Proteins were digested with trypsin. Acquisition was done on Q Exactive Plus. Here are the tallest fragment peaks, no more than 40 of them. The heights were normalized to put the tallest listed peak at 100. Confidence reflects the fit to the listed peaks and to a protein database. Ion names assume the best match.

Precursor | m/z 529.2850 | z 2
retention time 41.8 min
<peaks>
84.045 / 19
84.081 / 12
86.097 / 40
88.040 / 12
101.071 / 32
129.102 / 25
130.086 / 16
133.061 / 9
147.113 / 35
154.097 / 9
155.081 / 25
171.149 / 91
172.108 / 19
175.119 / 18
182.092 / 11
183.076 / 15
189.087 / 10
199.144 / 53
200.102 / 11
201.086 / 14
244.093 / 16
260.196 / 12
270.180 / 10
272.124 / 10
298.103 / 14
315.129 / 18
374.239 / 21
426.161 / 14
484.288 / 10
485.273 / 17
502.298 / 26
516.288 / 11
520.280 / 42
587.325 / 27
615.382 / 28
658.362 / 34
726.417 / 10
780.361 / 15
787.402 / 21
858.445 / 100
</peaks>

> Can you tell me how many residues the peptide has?
Peptide length = 9 residues.

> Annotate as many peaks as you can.
84.05 = imm Q-NH3, 84.08 = imm K-NH3, 86.10 = imm L/I, 88.04 = imm D, 101.07 = a1, 129.10 = y1-H2O, 130.09 = y1-NH3, 147.11 = y1, 172.11 = a2, 182.09 = b2-H2O, 183.08 = b2-NH3, 200.10 = b2, 244.09 = internal DQ, 260.20 = y2, 298.10 = b3-NH3, 315.13 = b3, 374.24 = y3, 426.16 = b4-NH3, 484.29 = y4-H2O, 485.27 = y4-NH3, 502.30 = y4, 520.28 = p-H2O^2, 615.38 = y5, 726.42 = y6-NH3, 780.36 = b7-H2O

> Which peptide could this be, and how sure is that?
QADQIQNIK
Match confidence: very high
Likely interfering peptide: VVAEAAQAAAR [z=2] - 175.12 = y1, 199.14 = b2, 270.18 = b3, 516.29 = y5, 587.33 = y6, 658.36 = y7, 787.40 = y8, 858.45 = y9